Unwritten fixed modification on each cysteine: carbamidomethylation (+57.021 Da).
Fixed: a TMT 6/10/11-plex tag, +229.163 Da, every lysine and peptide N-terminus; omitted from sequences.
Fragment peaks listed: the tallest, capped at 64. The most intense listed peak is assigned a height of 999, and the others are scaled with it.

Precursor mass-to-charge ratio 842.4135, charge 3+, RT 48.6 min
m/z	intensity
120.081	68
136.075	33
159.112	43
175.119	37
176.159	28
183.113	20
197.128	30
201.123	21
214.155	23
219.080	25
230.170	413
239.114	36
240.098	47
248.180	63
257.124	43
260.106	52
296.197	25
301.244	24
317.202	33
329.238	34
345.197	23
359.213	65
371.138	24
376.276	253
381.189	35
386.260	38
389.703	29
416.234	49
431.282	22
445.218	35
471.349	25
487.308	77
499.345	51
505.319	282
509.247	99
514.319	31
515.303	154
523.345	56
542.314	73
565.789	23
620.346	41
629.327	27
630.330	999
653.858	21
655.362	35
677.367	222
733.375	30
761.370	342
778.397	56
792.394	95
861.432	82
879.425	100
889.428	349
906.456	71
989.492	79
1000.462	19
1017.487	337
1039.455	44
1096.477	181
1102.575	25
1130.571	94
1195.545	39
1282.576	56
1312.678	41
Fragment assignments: 183.113 -> int. LS-H2O; 201.123 -> int. LS; 230.170 -> intact tag; 257.124 -> int. QQ; 260.106 -> int. MQ; 359.213 -> b1; 376.276 -> y1; 416.234 -> b2; 487.308 -> a3; 505.319 -> y2; 515.303 -> b3; 620.346 -> y3; 630.330 -> b4; 677.367 -> y4; 733.375 -> a5; 761.370 -> b5; 792.394 -> y5; 861.432 -> a6; 879.425 -> y6; 889.428 -> b6; 989.492 -> a7; 1000.462 -> b7-NH3; 1017.487 -> b7; 1039.455 -> y7; 1096.477 -> y8; 1102.575 -> a8; 1130.571 -> b8; 1195.545 -> y9; 1282.576 -> y10; 1312.678 -> b10-H2O
Putative peptide: EGVDMQQLLSVGCSDGDEK
Confidence: firm
Alternative assignments: none
PTMs: only the fixed ones
Formula: C98[13C]8H175N25[15N]2O39S2
Calculated mass: 2524.2191 Da
Matched intensity: 78%
Backbone bonds with an ion: 18 of 18
Taxon: Rattus norvegicus
Neutral mass: 2524.219 Da
Order not shown by the fragments: none

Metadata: Sample source (organism): Rattus norvegicus. Sample details: material: whole brain. Proteolysis: trypsin. Instrument: Orbitrap Fusion, HCD.